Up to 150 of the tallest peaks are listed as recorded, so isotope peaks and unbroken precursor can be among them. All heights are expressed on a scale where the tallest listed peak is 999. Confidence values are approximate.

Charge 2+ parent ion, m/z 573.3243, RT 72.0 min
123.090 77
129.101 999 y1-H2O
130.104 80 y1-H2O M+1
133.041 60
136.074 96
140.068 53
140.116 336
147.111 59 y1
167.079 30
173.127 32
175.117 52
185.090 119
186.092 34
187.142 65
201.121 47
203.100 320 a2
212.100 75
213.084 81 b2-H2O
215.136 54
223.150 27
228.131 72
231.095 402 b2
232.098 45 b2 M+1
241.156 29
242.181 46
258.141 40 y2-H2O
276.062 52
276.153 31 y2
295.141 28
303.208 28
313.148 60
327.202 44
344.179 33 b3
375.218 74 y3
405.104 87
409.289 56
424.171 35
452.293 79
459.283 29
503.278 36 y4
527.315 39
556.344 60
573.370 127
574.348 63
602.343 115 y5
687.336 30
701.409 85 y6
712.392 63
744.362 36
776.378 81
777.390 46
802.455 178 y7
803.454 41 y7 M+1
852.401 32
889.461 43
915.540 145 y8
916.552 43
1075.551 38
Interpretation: TELTVVQVEK
Assignment confidence: very strong, 99%
Could also be: -
Modified residues: none | Calculated mass: 1144.6340 Da | Precursor error: +0.1 ppm | Cleavages seen: 8 of 9 | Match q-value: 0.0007 | Precursor neutral mass: 1144.634 Da | Residues whose order the peaks leave open: T1-E2

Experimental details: The study identifies Nicotiana benthamiana proteins that bind RNA fragments or signal sequences involved in selective small-RNA accumulation. RNA baits were used to trap interacting proteins, which were then identified by LC-MS/MS. RNA-centric pull-down of plant proteins with RNA fragment baits; proteomic LC-MS/MS on an Orbitrap Exploris 480. The digesting enzyme was trypsin. MS/MS on Orbitrap Exploris 480, fragmentation by HCD.